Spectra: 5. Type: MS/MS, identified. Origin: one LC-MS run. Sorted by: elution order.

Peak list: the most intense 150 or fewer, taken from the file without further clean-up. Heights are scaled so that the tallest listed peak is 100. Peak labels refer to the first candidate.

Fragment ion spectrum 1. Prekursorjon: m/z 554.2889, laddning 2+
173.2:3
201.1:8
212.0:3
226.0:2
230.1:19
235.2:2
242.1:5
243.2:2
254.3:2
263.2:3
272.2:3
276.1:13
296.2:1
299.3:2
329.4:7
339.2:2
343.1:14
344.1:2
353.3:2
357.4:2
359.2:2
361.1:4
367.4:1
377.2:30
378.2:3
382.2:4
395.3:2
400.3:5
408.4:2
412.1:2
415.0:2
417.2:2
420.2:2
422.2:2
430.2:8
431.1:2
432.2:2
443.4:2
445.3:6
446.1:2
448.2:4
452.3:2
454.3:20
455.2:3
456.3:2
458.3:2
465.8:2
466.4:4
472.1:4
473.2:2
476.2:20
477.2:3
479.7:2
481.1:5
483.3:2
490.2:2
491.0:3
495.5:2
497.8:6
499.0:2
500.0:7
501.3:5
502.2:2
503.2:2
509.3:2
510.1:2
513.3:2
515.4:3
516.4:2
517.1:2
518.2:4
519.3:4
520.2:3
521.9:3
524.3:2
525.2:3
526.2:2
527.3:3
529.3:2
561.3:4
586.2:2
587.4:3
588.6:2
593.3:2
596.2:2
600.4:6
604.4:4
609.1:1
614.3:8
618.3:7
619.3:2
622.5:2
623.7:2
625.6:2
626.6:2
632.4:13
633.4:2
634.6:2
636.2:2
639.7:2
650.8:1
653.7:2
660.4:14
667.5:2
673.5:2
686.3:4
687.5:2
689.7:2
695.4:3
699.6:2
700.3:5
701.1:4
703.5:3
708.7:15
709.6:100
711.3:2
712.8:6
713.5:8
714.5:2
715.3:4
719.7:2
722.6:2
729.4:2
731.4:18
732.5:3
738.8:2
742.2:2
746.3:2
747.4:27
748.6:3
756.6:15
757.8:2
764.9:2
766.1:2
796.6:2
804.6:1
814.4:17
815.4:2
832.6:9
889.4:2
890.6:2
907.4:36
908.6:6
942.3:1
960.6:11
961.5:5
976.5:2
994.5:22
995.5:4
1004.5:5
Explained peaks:
276.1	y2 +KE
377.2	y3 +T
476.2	y4 +V
660.4	y6 +LA
747.4	y7 +S
907.4	y8 +C[Carbamidomethyl]
454.3	y8++
994.5	y9 +S
201.1	b2 +IS
361.1	b3 +C[Carbamidomethyl]
448.2	b4 +S
561.3	b5 +L
632.4	b6 +A
731.4	b7 +V
832.6	b8 +T
960.6	b9 +K
458.3	y4-H2O
976.5	y9-H2O
343.1	b3-H2O
430.2	b4-H2O
614.3	b6-H2O
713.5	b7-H2O
814.4	b8-H2O
173.2	a2
378.2	y3 13C
431.1	b4-H2O 13C
477.2	y4 13C
633.4	b6 13C
714.5	b7-H2O 13C
732.5	b7 13C
748.6	y7 13C
815.4	b8-H2O 13C
908.6	y8 13C
961.5	b9 13C
995.5	y9 13C
Peptide candidates:
1. ISC[Carbamidomethyl]SLAVTKE [98%]
Modifications: carbamidomethylation on C3
Molecular formula: C46H82N12O17S
Matched intensity: 44%
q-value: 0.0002
Protein: T-complex protein 1 subunit epsilon (cct5, Q9UTM4)

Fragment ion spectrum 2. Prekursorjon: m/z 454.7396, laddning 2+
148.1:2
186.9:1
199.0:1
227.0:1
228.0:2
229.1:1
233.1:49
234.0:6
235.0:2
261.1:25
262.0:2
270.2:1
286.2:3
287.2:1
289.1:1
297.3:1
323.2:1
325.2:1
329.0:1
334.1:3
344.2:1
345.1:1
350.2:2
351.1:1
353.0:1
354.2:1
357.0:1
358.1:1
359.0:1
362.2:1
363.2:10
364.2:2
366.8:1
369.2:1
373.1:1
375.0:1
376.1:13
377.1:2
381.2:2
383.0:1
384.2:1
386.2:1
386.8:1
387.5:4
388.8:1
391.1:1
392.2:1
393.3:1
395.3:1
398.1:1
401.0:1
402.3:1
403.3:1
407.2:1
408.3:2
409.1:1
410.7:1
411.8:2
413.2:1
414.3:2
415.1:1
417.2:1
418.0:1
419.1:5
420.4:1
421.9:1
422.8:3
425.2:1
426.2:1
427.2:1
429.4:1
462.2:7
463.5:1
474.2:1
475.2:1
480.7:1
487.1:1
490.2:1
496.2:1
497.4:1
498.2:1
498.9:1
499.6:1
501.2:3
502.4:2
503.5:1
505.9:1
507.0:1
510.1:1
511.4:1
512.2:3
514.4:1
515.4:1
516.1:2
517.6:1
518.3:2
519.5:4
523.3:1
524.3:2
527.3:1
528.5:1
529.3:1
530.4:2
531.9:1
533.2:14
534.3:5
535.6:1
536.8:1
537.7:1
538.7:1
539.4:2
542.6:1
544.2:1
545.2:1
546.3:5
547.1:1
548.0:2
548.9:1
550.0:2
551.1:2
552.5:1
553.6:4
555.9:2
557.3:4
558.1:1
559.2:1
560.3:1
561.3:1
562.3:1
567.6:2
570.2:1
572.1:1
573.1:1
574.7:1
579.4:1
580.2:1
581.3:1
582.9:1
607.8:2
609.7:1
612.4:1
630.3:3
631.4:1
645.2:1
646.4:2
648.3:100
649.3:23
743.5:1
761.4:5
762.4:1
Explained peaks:
235.0	y2 +SE
363.2	y3 +K
462.2	y4 +V
533.2	y5 +A
648.3	y6 +D
261.1	b2 +FL
376.1	b3 +D
546.3	b5 +AV
630.3	y6-H2O
233.1	a2
364.2	y3 13C
377.1	b3 13C
534.3	y5 13C
547.1	b5 13C
631.4	y6-H2O 13C
649.3	y6 13C
Peptide candidates:
1. FLDAVKSE [99%]
Modifications: none
Molecular formula: C41H65N9O14
Matched intensity: 59%
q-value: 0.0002
Protein: Probable isocitrate dehydrogenase [NADP], mitochondrial (idp1, O14254)

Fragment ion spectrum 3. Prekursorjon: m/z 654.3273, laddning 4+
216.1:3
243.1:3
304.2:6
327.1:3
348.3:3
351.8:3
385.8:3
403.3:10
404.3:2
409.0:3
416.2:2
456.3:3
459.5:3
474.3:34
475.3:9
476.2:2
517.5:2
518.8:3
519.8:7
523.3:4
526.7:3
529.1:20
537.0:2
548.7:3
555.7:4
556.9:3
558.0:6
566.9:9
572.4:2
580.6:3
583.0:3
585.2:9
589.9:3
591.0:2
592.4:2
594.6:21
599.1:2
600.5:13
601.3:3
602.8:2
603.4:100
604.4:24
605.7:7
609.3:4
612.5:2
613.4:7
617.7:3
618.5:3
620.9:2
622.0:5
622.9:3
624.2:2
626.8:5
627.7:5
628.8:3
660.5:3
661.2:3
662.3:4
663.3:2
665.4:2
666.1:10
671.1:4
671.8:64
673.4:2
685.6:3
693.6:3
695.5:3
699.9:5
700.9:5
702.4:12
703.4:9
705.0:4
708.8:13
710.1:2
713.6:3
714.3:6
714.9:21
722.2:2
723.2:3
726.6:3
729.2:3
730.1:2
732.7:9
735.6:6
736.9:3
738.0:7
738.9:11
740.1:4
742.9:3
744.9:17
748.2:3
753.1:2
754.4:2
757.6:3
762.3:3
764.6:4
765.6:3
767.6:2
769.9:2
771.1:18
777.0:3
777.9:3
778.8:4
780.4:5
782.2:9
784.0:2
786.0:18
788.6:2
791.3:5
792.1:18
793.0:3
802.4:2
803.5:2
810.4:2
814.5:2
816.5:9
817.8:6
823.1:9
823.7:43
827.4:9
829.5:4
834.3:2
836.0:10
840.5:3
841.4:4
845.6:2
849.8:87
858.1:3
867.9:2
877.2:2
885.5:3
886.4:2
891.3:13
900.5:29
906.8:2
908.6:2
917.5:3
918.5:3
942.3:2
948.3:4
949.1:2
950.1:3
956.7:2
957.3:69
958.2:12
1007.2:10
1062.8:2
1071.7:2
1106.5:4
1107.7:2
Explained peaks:
304.2	y2 +RE
403.3	y3 +V
474.3	y4 +A
603.4	y5 +E
702.4	y6 +V
816.5	y7 +N
917.5	y8 +T
786.0	y14++
529.1	b15+++
849.8	b16++ +I
566.9	b16+++
957.3	b18++ +TN
771.1	b22+++
827.4	b8-H2O
404.3	y3 13C
475.3	y4 13C
604.4	y5 13C
Peptide candidates:
1. LEANAADC[Carbamidomethyl]KARAESPITNVEAVRE [99%]
Modifications: carbamidomethylation on C8
Molecular formula: C107H180N34O40S
Matched intensity: 39%
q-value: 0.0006
Protein: Probable 5-methyltetrahydropteroyltriglutamate--homocysteine methyltransferase (met26, Q9UT19)

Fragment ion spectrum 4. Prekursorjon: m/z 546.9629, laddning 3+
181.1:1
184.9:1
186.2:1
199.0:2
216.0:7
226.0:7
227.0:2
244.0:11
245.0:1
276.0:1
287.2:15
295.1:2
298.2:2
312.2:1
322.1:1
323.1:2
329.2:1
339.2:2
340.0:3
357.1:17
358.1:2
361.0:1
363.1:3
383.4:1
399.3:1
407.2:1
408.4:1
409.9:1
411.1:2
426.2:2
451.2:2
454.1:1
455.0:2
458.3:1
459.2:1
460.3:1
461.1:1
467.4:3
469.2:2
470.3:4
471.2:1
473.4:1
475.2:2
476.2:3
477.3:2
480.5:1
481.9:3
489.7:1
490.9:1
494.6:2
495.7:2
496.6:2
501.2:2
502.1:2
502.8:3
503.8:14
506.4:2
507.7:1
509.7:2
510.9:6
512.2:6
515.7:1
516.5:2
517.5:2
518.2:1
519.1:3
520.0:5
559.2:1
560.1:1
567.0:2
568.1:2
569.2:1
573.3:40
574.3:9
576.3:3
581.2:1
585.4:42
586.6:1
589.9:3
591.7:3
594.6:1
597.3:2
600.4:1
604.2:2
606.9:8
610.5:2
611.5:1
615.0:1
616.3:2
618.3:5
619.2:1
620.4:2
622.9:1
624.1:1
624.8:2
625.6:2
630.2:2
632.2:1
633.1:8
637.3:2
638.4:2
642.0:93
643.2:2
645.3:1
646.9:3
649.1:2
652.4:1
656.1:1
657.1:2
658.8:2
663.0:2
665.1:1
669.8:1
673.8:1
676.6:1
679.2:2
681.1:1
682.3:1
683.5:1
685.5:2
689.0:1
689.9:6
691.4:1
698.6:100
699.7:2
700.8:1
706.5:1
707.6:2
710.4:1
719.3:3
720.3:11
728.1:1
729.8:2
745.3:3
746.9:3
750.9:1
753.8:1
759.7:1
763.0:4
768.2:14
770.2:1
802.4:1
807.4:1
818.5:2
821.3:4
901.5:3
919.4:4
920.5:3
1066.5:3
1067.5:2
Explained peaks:
363.1	y3 +SKE
476.2	y4 +I
573.3	y5 +P
287.2	y5++
720.3	y6 +F
821.3	y7 +T
503.8	y9++ +GK
585.4	y10++ +Y
642.0	y11++ +L
698.6	y12++ +I
763.0	y13++ +E
244.0	b2 +NE
357.1	b3 +I
470.3	b4 +L
633.1	b5 +Y
919.4	b8 +GKT
1066.5	b9 +F
226.0	b2-H2O
340.0	b3-NH3
216.0	a2
358.1	b3 13C
471.2	b4 13C
574.3	y5 13C
1067.5	b9 13C
Peptide candidates:
1. NEILYGKTFPISKE [99%]
Modifications: none
Molecular formula: C76H119N17O23
Matched intensity: 62%
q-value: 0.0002
Protein: Pyruvate dehydrogenase E1 component subunit beta, mitochondrial (pdb1, Q09171)

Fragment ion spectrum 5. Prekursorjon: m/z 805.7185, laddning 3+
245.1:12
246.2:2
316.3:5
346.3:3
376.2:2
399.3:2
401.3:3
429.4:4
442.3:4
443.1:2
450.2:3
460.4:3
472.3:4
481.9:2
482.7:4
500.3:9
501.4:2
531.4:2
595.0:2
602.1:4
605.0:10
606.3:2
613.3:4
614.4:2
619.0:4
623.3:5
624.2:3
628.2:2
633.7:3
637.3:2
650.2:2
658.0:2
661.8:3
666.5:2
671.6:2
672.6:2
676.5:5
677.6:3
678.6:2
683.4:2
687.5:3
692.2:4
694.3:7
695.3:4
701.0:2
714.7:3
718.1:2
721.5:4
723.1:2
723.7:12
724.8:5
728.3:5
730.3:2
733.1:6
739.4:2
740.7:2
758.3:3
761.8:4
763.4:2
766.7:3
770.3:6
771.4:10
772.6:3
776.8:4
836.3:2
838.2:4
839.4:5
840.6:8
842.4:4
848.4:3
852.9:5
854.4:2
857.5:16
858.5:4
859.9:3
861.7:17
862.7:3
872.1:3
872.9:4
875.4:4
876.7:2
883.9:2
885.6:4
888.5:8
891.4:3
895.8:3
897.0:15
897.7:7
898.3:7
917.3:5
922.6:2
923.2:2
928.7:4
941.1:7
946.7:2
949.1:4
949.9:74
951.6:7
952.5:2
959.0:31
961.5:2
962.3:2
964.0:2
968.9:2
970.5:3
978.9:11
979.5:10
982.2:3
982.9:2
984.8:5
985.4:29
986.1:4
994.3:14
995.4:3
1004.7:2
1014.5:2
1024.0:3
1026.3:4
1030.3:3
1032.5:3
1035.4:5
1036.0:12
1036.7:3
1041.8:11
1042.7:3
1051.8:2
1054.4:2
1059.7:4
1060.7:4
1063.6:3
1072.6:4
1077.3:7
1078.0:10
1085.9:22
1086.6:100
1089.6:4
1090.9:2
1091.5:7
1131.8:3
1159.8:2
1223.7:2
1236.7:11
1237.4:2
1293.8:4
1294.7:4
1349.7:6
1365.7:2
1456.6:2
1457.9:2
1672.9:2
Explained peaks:
245.1	y2 +PE
346.3	y3 +T
460.4	y4 +N
623.3	y5 +Y
694.3	y6 +A
857.5	y7 +Y
970.5	y8 +I
994.3	y18++
316.3	b3 +TDV
429.4	b4 +L
500.3	b5 +A
1072.6	b10
723.7	b14++
861.7	b16++ +IY
897.0	b17++ +A
978.9	b18++ +Y
1085.9	b20++ +NT
949.9	y17-H2O++ or y17-NH3++
985.4	y18-H2O++ or y18-NH3++
1041.8	y9 or y19-H2O++
501.4	b5 13C
695.3	y6 13C
858.5	y7 13C
Peptide candidates:
1. TDVLAPLC[Carbamidomethyl]SDSSKAIYAYNTPE [99%]
Modifications: carbamidomethylation on C8
Molecular formula: C105H163N25O38S
Matched intensity: 33%
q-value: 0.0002
Protein: Probable mannose-1-phosphate guanyltransferase (SPBC13G1.02, O60064)

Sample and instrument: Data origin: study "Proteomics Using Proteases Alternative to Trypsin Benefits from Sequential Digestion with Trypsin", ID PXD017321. Sample source (organism): Schizosaccharomyces pombe OY26. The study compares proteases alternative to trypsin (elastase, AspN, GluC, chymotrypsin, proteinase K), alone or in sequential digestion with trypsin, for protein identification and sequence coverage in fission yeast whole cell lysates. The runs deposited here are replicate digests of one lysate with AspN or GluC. The sample: strain: oy26; material: whole cell lysate; extract: in-gel digest with GluC. Peptides were generated by digestion with Glu-C. Fragment spectra were generated by CID and measured on LTQ Orbitrap Elite. The fragment scans are low resolution (about ±0.5 m/z).